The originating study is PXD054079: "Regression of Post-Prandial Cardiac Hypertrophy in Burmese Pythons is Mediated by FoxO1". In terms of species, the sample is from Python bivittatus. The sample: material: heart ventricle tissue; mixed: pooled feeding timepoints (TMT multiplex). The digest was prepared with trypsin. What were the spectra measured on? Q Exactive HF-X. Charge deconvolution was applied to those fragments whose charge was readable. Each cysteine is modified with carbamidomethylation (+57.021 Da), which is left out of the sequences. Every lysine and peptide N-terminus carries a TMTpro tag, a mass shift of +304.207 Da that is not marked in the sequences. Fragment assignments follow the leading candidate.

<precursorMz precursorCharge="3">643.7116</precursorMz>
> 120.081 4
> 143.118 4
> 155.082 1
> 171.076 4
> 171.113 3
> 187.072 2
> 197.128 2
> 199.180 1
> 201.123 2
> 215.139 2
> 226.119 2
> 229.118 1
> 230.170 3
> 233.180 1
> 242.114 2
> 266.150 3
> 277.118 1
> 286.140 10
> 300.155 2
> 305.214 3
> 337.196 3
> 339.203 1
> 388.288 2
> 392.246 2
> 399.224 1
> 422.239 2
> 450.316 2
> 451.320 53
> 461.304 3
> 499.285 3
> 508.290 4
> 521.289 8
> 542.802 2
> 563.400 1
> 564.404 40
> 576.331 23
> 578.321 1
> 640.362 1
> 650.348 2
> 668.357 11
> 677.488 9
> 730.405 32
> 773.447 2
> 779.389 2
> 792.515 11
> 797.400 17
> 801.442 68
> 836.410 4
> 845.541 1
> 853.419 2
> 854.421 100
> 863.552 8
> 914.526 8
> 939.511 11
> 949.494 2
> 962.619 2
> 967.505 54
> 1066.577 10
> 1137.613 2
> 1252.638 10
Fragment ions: 451.320 = y1 +K | 564.404 = y2 +I | 677.488 = y3 +L | 792.515 = y4 +D | 863.552 = y5 +A | 962.619 = y6 +V | 392.246 = b1 +S | 521.289 = b2 +Q(+0.98) | 668.357 = b3 +F | 797.400 = b4 +E | 854.421 = b5 +G | 967.505 = b6 +I | 1066.577 = b7 +V | 1137.613 = b8 +A | 1252.638 = b9 +D | 845.541 = y5-H2O | 650.348 = b3-H2O | 779.389 = b4-H2O | 836.410 = b5-H2O | 949.494 = b6-H2O | 640.362 = a3 | 939.511 = a6 | 143.118 = internal GI-CO | 171.113 = internal GI | 187.072 = internal EG | 201.123 = internal DL-CO | 229.118 = internal DL | 277.118 = internal Q(+0.98)F | 286.140 = internal VAD | 300.155 = internal EGI | 399.224 = internal EGIV | 120.081 = imm(F) | 305.214 = cleaved tag
Peptide: SQ(+0.98)FEGIVADLIK (prob. 99%)
Mods: deamidation on Q2; Elemental formula: C76[13C]14H147N15[15N]4O26; Explained intensity: 69%; Cleavages seen: 11 of 11; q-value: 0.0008; Source protein: Stress-70 protein, mitochondrial (HSPA9, A0A9F2RE77); Order not shown by the fragments: none